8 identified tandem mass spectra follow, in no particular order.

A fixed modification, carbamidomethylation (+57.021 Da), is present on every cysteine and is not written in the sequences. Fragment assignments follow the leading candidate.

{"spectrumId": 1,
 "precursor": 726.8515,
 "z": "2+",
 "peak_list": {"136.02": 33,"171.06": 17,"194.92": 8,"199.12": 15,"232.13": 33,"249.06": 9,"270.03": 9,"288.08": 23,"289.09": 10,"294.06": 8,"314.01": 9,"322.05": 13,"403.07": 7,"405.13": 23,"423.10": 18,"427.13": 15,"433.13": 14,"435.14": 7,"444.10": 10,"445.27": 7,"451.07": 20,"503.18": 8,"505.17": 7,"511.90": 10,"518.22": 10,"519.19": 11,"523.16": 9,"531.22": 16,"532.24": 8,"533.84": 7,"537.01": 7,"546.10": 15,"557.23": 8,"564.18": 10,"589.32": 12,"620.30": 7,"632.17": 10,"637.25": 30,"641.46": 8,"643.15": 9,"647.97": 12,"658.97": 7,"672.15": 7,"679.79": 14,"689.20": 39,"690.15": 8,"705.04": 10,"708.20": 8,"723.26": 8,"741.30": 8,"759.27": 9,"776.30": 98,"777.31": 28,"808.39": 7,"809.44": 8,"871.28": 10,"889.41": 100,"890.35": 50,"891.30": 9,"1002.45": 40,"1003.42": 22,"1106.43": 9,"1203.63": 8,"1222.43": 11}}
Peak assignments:
  232.13 y2+ +GR
  444.10 y4+ +PD
  531.22 y5+ +S
  632.17 y6+ +T
  689.20 y7+ +G
  776.30 y8+ +S
  889.41 y9+ +I
  1002.45 y10+ +I
  1222.43 y12+ +GY
  288.08 b3+ +ETG
  451.07 b4+ +Y
  564.18 b5+ +I
  1106.43 b11+
  427.13 y4-NH3+
  672.15 y7-NH3+
  759.27 y8-NH3+
  270.03 b3-H2O+
  433.13 b4-H2O+
  423.10 a4+
  136.02 immonium Y
  532.24 y5+ isotope
  690.15 y7+ isotope
  777.31 y8+ isotope
  890.35 y9+ isotope
  1003.42 y10+ isotope
Best candidate: ETGYIISGTSPDGR
Estimated confidence: confident

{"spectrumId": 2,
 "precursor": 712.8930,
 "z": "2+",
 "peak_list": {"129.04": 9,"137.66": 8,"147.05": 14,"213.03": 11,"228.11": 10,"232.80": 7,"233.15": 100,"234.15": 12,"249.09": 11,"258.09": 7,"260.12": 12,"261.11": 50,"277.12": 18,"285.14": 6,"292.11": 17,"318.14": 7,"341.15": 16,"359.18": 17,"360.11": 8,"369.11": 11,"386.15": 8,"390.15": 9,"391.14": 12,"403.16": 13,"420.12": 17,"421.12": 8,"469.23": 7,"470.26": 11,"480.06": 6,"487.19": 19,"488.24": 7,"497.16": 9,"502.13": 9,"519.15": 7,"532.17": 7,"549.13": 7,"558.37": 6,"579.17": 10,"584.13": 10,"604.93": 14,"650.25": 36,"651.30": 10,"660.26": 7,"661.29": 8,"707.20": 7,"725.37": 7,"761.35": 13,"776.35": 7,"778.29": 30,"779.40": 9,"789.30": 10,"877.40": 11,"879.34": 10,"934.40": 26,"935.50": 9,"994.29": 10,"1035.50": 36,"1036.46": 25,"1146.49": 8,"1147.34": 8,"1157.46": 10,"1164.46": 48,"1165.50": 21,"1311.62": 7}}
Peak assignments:
  147.05 y1+ +K
  260.12 y2+ +L
  359.18 y3+ +V
  487.19 y4+ +Q
  650.25 y5+ +Y
  778.29 y6+ +Q
  877.40 y7+ +V
  934.40 y8+ +G
  1035.50 y9+ +T
  1164.46 y10+ +E
  1311.62 y11+ +F
  261.11 b2+ +IF
  390.15 b3+ +E
  1165.50 b10+
  129.04 y1-H2O+
  341.15 y3-H2O+
  469.23 y4-H2O+
  470.26 y4-NH3+
  761.35 y6-NH3+
  1146.49 y10-H2O+
  233.15 a2+
  488.24 y4+ isotope
  651.30 y5+ isotope
  779.40 y6+ isotope
  935.50 y8+ isotope
  1036.46 y9+ isotope
Best candidate: IFETGVQYQVLK
Estimated confidence: confident

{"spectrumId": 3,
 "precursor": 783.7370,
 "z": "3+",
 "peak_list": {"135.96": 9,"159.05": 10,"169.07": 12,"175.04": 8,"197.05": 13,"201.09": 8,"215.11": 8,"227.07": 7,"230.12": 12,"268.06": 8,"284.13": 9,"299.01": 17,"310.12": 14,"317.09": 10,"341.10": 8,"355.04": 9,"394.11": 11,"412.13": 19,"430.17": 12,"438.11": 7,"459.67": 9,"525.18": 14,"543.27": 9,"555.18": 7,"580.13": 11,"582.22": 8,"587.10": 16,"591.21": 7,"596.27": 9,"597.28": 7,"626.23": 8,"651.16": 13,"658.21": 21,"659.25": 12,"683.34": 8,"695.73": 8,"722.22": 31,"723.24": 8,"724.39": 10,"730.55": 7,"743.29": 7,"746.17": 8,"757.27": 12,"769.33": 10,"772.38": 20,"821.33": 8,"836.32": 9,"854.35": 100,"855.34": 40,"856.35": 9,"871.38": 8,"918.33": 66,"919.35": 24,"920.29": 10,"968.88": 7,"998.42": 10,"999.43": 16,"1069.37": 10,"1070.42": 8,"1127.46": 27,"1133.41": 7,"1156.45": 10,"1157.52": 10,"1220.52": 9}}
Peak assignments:
  175.04 y1+ +R
  580.13 y4+ +EEM(ox)
  651.16 y5+ +A
  722.22 y6+ +A
  821.33 y7+ +V
  918.33 y8+ +P
  459.67 y8++
  1133.41 y10+ +SQ
  1220.52 y11+ +S
  159.05 b2+ +SA
  230.12 b3+ +A
  317.09 b4+ +S
  430.17 b5+ +I
  543.27 b6+ +L
  658.21 y12-H2O++
  299.01 b4-H2O+
  412.13 b5-H2O+
  525.18 b6-H2O+
  626.23 b7-H2O+
  998.42 b11-H2O+
  723.24 y6+ isotope
  919.35 y8+ isotope
Best candidate: SAASILTSLTALSSQPVAAEEM(ox)R
Estimated confidence: confident

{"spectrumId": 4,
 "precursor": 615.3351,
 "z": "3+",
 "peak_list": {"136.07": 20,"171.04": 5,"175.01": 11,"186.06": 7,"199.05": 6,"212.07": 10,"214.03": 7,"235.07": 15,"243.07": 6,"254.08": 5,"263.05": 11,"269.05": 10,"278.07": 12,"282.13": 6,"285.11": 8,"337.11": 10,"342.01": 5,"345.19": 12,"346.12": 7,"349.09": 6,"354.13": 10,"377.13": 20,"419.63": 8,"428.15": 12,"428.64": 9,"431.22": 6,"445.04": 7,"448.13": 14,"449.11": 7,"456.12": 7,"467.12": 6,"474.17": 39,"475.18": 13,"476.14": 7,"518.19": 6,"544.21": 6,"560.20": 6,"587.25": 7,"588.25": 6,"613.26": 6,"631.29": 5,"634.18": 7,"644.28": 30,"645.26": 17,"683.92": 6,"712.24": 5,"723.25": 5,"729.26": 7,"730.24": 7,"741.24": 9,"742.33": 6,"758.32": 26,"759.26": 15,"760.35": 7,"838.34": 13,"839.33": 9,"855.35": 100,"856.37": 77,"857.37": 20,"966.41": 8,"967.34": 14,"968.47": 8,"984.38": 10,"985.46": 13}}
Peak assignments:
  175.01 y1+ +R
  345.19 y3+ +VA
  474.17 y4+ +E
  587.25 y5+ +I
  644.28 y6+ +G
  758.32 y7+ +N
  855.35 y8+ +P
  428.15 y8++
  984.38 y9+ +E
  263.05 b2+ +VY
  377.13 b3+ +N
  634.18 b6+ +VAS
  456.12 y4-H2O+
  838.34 y8-NH3+
  966.41 y9-H2O+
  729.26 b7-H2O+
  235.07 a2+
  349.09 a3+
  448.13 a4+
  741.24 y7-NH3+ or b14-H2O++
  136.07 immonium Y
  475.18 y4+ isotope
  759.26 y7+ isotope
  839.33 y8-NH3+ isotope
Best candidate: VYNVASLIEPNGIEVAR
Estimated confidence: confident

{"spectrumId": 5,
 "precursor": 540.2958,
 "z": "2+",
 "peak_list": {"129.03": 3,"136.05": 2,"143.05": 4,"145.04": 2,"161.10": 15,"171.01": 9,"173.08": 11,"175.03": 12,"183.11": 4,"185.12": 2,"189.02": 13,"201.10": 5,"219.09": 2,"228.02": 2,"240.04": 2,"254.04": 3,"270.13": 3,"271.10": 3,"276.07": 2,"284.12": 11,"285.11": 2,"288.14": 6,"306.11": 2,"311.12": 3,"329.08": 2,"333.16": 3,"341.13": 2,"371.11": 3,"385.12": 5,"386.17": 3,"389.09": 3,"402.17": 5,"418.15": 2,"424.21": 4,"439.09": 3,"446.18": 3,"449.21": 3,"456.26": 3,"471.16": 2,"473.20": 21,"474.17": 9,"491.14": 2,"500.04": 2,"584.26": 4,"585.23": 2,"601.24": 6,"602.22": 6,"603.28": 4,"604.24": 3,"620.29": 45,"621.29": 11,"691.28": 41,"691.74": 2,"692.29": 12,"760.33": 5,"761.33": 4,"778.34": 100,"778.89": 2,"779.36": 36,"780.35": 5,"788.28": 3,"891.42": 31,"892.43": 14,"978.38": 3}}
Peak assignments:
  175.03 y1+ +R
  288.14 y2+ +I
  402.17 y3+ +N
  473.20 y4+ +A
  620.29 y5+ +F
  691.28 y6+ +A
  778.34 y7+ +S
  891.42 y8+ +L
  446.18 y8++
  978.38 y9+ +S
  189.02 b2+ +TS
  389.09 b4+ +LS
  270.13 y2-H2O+
  271.10 y2-NH3+
  385.12 y3-NH3+
  456.26 y4-NH3+
  760.33 y7-H2O+
  171.01 b2-H2O+
  284.12 b3-H2O+
  371.11 b4-H2O+
  161.10 a2+
  474.17 y4+ isotope
  621.29 y5+ isotope
  892.43 y8+ isotope
Best candidate: TSLSAFANIR
Estimated confidence: confident

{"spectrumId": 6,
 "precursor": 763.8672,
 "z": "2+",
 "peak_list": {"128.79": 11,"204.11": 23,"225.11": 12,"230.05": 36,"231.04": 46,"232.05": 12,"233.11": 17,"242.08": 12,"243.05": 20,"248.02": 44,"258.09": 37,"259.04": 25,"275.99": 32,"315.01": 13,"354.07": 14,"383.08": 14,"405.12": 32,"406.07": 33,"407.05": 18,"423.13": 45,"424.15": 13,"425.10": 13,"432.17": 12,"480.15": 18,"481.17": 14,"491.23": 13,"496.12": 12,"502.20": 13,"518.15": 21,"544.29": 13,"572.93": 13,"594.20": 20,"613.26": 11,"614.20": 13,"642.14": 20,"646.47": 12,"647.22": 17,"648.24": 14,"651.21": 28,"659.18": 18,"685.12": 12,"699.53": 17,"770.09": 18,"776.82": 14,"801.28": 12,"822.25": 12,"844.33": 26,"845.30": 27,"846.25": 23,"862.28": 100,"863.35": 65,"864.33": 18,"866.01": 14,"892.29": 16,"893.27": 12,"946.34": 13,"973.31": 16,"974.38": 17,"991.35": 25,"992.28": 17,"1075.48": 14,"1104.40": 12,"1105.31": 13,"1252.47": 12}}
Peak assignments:
  204.11 y2+ +GK
  480.15 y4+ +FE
  594.20 y5+ +N
  651.21 y6+ +G
  383.08 y7++ +N
  862.28 y8+ +P
  991.35 y9+ +E
  496.12 y9++
  1104.40 y10+ +I
  275.99 b2+ +QF
  423.13 b3+ +F
  844.33 y8-H2O+
  845.30 y8-NH3+
  973.31 y9-H2O+
  974.38 y9-NH3+
  258.09 b2-H2O+
  405.12 b3-H2O+
  406.07 b3-NH3+
  518.15 b4-H2O+
  647.22 b5-H2O+
  248.02 a2+
  424.15 b3+ isotope
  863.35 y8+ isotope
  992.28 y9+ isotope
Best candidate: QFFIEPNGNFEGK
Estimated confidence: confident

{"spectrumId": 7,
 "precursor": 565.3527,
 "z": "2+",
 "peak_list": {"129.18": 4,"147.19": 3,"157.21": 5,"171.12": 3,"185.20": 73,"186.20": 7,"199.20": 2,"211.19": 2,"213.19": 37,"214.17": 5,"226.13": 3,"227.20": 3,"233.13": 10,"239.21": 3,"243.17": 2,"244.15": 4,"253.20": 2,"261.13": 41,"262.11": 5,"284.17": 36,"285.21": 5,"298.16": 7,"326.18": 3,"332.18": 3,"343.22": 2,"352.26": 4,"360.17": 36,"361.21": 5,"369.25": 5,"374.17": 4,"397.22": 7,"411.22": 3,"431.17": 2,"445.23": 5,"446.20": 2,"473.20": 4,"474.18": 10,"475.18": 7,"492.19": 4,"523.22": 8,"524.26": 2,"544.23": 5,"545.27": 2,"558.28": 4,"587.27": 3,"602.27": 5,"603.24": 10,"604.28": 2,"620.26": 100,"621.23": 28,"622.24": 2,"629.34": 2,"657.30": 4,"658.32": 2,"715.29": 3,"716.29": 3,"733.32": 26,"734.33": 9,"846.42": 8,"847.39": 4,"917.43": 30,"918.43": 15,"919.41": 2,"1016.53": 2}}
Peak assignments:
  147.19 y1+ +K
  261.13 y2+ +N
  360.17 y3+ +V
  523.22 y4+ +Y
  620.26 y5+ +P
  733.32 y6+ +L
  846.42 y7+ +L
  917.43 y8+ +A
  1016.53 y9+ +V
  213.19 b2+ +LV
  284.17 b3+ +A
  397.22 b4+ +L
  243.17 y2-H2O+
  244.15 y2-NH3+
  343.22 y3-NH3+
  602.27 y5-H2O+
  603.24 y5-NH3+
  185.20 a2+
  369.25 a4+
  361.21 y3+ isotope
  524.26 y4+ isotope
  604.28 y5-NH3+ isotope
  621.23 y5+ isotope
  734.33 y6+ isotope
  847.39 y7+ isotope
  918.43 y8+ isotope
Best candidate: LVALLPYVNK
Estimated confidence: confident

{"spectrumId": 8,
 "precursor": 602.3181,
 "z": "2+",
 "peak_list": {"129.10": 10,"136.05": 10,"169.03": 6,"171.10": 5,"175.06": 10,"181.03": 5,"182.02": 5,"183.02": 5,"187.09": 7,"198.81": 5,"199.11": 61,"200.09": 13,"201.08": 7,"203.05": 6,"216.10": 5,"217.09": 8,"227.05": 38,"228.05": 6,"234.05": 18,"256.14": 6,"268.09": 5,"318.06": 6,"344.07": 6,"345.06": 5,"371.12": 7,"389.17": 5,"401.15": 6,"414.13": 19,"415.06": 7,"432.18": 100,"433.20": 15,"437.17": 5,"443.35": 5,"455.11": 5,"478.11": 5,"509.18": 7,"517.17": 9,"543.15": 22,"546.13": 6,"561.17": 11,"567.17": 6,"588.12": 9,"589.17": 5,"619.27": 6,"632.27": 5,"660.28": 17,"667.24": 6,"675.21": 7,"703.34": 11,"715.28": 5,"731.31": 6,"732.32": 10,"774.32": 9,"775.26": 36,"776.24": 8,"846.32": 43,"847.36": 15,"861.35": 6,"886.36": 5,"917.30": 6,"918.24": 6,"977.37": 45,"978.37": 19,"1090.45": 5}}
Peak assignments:
  234.05 y2+ +SK
  432.18 y4+ +PT
  561.17 y5+ +E
  660.28 y6+ +V
  775.26 y7+ +D
  846.32 y8+ +A
  977.37 y9+ +M
  1090.45 y10+ +L
  227.05 b2+ +LL
  129.10 y1-H2O+
  216.10 y2-H2O+
  217.09 y2-NH3+
  318.06 y3-NH3+
  414.13 y4-H2O+
  543.15 y5-H2O+
  199.11 a2+
  401.15 a4+
  433.20 y4+ isotope
  776.24 y7+ isotope
  847.36 y8+ isotope
  978.37 y9+ isotope
Best candidate: LLMADVEPTSK
Estimated confidence: confident

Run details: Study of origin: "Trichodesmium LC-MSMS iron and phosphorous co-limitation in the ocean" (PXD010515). Sample origin: Trichodesmium erythraeum IMS101. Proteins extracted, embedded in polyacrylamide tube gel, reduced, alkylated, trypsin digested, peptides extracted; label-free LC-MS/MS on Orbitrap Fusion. Sample conditions: strain: IMS101. Proteins were proteolysed with trypsin. Acquired on Orbitrap Fusion. Fragments were measured at unit resolution, so match them within 0.5 m/z.